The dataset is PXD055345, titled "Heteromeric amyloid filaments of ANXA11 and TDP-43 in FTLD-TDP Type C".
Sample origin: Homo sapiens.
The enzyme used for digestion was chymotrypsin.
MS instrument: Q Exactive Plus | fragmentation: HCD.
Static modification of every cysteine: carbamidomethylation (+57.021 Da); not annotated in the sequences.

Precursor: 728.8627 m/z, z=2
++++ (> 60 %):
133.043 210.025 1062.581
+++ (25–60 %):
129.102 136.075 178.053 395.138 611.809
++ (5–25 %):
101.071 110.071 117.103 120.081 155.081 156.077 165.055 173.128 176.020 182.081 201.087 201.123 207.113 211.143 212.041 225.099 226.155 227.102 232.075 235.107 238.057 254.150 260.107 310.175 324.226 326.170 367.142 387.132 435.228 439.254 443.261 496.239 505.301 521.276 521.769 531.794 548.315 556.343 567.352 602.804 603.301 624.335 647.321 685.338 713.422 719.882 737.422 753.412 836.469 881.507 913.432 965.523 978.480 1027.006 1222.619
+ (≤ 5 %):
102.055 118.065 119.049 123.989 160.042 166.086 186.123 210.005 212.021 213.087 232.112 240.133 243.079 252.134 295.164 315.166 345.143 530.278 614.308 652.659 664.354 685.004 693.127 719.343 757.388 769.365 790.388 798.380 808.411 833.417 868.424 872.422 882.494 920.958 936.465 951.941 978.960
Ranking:
1. YACPEVIKGEKY (confidence 99%)
Modifications: only the fixed ones; Formula: C66H101N15O20S; Backbone bonds with an ion: 9 of 11; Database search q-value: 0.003; Protein match: Serine/threonine-protein kinase BRSK1 (BRSK1, Q8TDC3); Protein positions: 196-207; Organism: Homo sapiens; Termini: one end was not made by the enzyme
Fragment matches: {"y1": 182.081, "y2": 310.175, "y4": 496.239, "y5": 624.335, "y6": 737.422, "y8": 965.523, "y9": 1062.581, "y9++": 531.794, "y10": 1222.619, "y10++": 611.809, "y11++": 647.321, "b2": 235.107, "b3": 395.138, "y10-H2O++": 602.804, "y10-NH3++": 603.301, "a2": 207.113, "a3": 367.142, "int. KGE": 315.166, "int. PEV": 326.170, "int. CPE": 387.132, "int. PEVI": 439.254, "int. KGEK": 443.261, "int. PEVIK": 567.352, "immonium E": 102.055, "immonium C(cam)": 133.043, "immonium Y": 136.075}